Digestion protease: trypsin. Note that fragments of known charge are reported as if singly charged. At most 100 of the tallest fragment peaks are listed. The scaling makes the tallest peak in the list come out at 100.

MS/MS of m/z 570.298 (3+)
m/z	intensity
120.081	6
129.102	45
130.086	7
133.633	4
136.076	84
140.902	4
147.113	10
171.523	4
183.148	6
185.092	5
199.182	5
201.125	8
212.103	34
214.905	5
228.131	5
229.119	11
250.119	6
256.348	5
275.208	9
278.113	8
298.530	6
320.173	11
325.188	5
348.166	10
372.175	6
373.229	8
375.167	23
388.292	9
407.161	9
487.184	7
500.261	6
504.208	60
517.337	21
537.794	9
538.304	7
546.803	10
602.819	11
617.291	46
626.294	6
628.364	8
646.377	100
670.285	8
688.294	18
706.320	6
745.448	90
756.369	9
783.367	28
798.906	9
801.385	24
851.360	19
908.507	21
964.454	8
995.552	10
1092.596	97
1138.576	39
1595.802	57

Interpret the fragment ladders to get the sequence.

A precursor at m/z 570.298 with charge 3+ means a neutral mass of 1707.872 Da.

y ions in order from the C-terminus, measured from water plus a proton (19.018):
y1 147.113: +128.095 = K
y2 275.208: +128.095 = K
y3 388.292: +113.084 = L/I
y4 517.337: +129.045 = E
y5 646.377: +129.040 = E
y6 745.448: +99.071 = V
y7 908.507: +163.059 = Y
y8 995.552: +87.045 = S
y9 1092.596: +97.044 = P
y(n) 1595.802: +503.206 = a gap, left open
The last y ion falls 113.08 short of MH+, which corresponds to L/I

From a start of one proton (1.007), the b ions read from the N-terminal end:
b(n) 325.188: +324.181 = a gap, left open
b(n) 617.291: +292.103 = a gap that may be E + Y (this step gives no order)
b(n) 801.385: +184.094 = a gap that may be P + S (this step gives no order)
b(n) 964.454: +163.069 = Y

Given the precursor mass, the b ion at 325.188 and the y ion at 1595.802 break bonds that are 211.10 apart: a gap that may be N + P (this step gives no order)

These steps get as far as L<211.10><292.103>PSYVEELKK, leaving the gaps open. Any L could be I.

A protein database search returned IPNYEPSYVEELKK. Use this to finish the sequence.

PN weighs 211.096, for the gap of 211.10.
YE weighs 292.106, for the gap of 292.103.
Whole peptide: calculated 1707.872 Da, measured 1707.872.

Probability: 99%
Annotation: 129.102 = y1-H2O, 130.086 = y1-NH3, 136.076 = Imm-Y, 147.113 = y1, 183.148 = a2, 185.092 = internal-PS, 201.125 = internal-VE-CO, 212.103 = internal-PN, 229.119 = internal-VE, 250.119 = internal-NY-CO, 275.208 = y2, 278.113 = internal-NY, 325.188 = b3, 372.175 = internal-EEL, 373.229 = y6^2, 375.167 = internal-PNY, 388.292 = y3, 504.208 = internal-PNYE, 517.337 = y4, 537.794 = y9-H2O^2, 546.803 = y9^2, 602.819 = y10-NH3^2, 617.291 = b5, 628.364 = y5-H2O, 646.377 = y5, 688.294 = internal-PNYEPS, 745.448 = y6, 783.367 = b7-H2O, 801.385 = b7, 908.507 = y7, 964.454 = b8, 995.552 = y8, 1092.596 = y9, 1595.802 = y13